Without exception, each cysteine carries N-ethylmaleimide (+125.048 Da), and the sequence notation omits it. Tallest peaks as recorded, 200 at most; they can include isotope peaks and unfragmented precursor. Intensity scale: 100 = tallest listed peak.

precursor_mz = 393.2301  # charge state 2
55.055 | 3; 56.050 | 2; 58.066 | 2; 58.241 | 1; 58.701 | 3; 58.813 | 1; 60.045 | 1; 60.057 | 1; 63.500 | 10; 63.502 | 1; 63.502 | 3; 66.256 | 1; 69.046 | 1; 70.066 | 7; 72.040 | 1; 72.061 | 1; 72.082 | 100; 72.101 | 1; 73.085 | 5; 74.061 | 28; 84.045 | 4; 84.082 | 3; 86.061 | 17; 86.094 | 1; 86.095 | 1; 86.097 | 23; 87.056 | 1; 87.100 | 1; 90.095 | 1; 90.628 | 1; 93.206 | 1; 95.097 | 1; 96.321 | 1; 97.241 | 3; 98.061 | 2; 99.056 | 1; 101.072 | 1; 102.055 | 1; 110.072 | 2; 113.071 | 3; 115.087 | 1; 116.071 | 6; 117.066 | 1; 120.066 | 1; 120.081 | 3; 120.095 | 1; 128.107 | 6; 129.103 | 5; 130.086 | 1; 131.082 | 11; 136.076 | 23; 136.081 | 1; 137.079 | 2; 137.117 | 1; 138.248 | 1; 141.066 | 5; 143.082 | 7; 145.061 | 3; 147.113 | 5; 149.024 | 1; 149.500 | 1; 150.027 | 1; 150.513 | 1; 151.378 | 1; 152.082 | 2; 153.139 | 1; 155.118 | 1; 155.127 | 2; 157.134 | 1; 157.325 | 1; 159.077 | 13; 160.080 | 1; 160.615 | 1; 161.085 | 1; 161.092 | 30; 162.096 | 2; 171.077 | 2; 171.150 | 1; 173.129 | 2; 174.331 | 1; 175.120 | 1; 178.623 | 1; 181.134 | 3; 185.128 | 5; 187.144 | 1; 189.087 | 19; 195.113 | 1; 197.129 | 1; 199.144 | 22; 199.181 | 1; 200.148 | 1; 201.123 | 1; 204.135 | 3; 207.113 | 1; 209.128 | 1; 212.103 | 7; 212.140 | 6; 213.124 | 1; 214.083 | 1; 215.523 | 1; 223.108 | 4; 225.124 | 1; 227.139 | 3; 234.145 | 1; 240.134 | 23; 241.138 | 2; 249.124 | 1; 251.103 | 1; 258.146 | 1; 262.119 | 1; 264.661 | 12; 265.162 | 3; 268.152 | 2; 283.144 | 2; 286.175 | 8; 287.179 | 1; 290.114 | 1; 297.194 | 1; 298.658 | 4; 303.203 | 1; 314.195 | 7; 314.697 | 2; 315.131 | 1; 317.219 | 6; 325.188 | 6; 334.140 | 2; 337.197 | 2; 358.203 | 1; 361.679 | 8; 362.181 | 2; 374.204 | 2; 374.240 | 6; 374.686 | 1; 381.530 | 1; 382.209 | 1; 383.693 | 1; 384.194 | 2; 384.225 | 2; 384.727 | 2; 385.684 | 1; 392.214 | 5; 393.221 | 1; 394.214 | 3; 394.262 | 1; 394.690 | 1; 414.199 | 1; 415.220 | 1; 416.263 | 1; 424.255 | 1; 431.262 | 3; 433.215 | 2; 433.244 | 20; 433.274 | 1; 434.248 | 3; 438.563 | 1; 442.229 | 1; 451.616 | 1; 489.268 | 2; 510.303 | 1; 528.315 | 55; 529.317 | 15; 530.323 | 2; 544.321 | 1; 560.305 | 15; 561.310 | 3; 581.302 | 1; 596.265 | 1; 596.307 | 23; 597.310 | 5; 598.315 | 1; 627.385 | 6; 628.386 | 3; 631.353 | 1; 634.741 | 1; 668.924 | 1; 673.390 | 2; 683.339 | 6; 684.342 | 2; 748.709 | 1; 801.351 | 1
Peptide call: GTVPNLGK [99%]
Chemical formula: C34H60N10O11
Precursor error: +1.7 ppm
Bonds covered: 6 of 7
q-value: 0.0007
From protein: Protein Peter pan (ppan, Q9VDE5)
Location: 215-222
Species: Drosophila melanogaster
Stretches of unproven order: G1-T2
Marked peaks: y1 +K = 147.113 | y2 +G = 204.135 | y3 +L = 317.219 | y4 +N = 431.262 | y5 +P = 528.315 | y5^2 = 264.661 | y6 +V = 627.385 | y6^2 = 314.195 | b2 +GT = 159.077 | b3 +V = 258.146 | y1-18 = 129.103 | y1-17 = 130.086 | b2-18 = 141.066 | b3-18 = 240.134 | a2 = 131.082 | prec-18^2 = 384.225 | internal TV-28 = 173.129 | internal VP = 197.129 | internal TV = 201.123 | internal PN = 212.103 | internal PNL = 325.188 | internal PNLG = 382.209 | internal VPNL = 424.255 | immonium P = 70.066 | immonium V = 72.082 | immonium T = 74.061 | immonium K-17 = 84.082 | immonium L/I = 86.097 | immonium N = 87.056 | immonium V+i = 73.085 | immonium L/I+i = 87.100 | b2+i = 160.080 | b3-18+i = 241.138 | y5^2+i = 265.162 | y6^2+i = 314.697 | prec-18^2+i = 384.727 | y5+i = 529.317 | y5+2i = 530.323 | y6+i = 628.386

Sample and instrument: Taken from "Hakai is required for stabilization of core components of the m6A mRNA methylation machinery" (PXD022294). Organism(s): Drosophila melanogaster. Digestion: trypsin. Recorded with HCD fragmentation (instrument: Q Exactive Plus).